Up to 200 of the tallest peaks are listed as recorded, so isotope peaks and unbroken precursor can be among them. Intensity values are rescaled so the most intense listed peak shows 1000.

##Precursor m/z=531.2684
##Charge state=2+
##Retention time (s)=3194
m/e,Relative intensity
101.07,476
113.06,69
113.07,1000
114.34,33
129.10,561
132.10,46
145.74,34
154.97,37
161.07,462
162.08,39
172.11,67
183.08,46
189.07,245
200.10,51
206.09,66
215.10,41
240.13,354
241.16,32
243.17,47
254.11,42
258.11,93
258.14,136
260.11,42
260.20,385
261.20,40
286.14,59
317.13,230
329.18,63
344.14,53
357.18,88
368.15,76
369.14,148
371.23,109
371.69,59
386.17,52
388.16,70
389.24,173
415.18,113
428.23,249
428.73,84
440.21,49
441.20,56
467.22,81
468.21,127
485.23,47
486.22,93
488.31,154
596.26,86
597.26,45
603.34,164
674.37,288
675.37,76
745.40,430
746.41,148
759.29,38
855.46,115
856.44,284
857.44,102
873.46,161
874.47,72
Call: GMQAAN(deam)VEKL
Assignment confidence: 99%
Chemical formula: C44H76N12O16S
Calculated mass: 1060.5223 Da
Precursor mass error: -0.0 ppm
Cleavages seen: 8 of 9
Organism: Blautia producta
Neutral mass: 1060.522 Da
Order not shown by the fragments: G1-M2
Peak identities: 101.07: Imm-Q; 132.10: y1; 161.07: a2; 162.08: a2 M+1; 172.11: internal QA-CO; 189.07: b2; 200.10: internal QA; 215.10: internal N(deam)V; 240.13: internal EK-H2O; 243.17: y2-NH3; 258.11: internal AAN(deam); 258.14: internal EK; 260.11: internal MQ; 260.20: y2; 261.20: y2 M+1; 286.14: internal AN(deam)V; 317.13: b3; 329.18: y6-NH3(2+); 344.14: internal N(deam)VE; 357.18: internal AAN(deam)V; 371.23: y3-H2O; 386.17: internal QAAN(deam); 388.16: b4; 389.24: y3; 415.18: internal AN(deam)VE; 428.23: y8-H2O(2+); 428.73: y8-H2O(2+) M+1; 488.31: y4; 603.34: y5; 674.37: y6; 675.37: y6 M+1; 745.40: y7; 746.41: y7 M+1; 855.46: y8-H2O; 856.44: y8-NH3; 857.44: y8-NH3 M+1; 873.46: y8; 874.47: y8 M+1

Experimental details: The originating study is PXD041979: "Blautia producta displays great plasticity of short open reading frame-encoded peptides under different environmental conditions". Species: Blautia producta ATCC 27340 = DSM 2950. Sample conditions: strain: DSM 2950; genome: CP039126; material: cells; time: exponential phase; medium: YCFA; extract: low-molecular-weight fraction, basic depletion (ACN/TEAB). The digest was prepared with trypsin. Note that fragmentation was by HCD.